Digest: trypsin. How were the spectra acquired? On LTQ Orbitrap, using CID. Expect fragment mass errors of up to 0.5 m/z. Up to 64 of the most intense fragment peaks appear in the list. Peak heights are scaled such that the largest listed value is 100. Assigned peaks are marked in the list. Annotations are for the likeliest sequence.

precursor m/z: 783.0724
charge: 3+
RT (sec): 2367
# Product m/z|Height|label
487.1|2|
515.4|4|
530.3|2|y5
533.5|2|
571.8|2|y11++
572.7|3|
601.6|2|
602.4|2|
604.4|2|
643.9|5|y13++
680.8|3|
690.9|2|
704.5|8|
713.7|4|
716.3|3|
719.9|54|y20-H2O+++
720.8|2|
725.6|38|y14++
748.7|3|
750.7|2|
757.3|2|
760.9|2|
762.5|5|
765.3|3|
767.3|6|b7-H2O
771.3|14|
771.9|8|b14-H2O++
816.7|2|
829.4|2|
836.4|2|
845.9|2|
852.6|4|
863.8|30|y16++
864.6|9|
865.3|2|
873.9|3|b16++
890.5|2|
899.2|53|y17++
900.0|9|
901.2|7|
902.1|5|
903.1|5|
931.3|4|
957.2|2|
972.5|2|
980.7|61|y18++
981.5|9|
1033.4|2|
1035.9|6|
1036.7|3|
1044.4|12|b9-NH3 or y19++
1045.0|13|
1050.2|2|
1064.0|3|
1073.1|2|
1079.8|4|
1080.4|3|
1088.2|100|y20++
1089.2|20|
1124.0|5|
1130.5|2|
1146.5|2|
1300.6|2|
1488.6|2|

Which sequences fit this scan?
TASQYAYLYSGIKNADAIVNGK (secure, 99%)